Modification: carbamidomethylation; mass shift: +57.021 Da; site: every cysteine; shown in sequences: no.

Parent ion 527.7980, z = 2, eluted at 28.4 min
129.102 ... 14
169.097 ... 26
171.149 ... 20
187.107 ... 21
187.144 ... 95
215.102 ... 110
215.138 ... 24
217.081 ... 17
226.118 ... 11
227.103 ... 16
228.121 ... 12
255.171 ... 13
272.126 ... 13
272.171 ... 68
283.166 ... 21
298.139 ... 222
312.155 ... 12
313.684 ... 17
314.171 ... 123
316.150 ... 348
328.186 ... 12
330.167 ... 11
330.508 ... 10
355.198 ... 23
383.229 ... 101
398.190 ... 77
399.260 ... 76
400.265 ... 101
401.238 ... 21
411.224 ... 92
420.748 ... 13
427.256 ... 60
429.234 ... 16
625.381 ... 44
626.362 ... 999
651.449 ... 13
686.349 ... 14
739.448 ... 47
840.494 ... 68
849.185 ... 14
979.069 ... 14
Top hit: VDTLPQ(deam)KPR (prob. 99%)
Cleavages seen: 5 of 8 | From protein: Uteroglobin (SCGB1A1, P11684) | Position in protein: 66-74 | Species: Homo sapiens | Neutral mass: 1053.581 Da | Order taken from the database: V1-D2, P5-Q6, P8-R9
Ion assignments: y(2) (272.171), y(3) (400.265), y(5) (626.362), y(5)^2 (313.684), y(6) (739.448), y(7) (840.494), y(7)^2 (420.748), b(2) (215.102), b(3) (316.150), b(4) (429.234), b(3)-H2O (298.139), b(4)-H2O (411.224), a(2) (187.107), a(4) (401.238), internal TL-CO (187.144), internal TL (215.138), internal DT (217.081), internal PQ(deam) (227.103), internal DTL-H2O (312.155), internal DTL (330.167), internal PQ(deam)K (355.198)

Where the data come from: The biological material was derived from Homo sapiens. The data were collected using HCD fragmentation.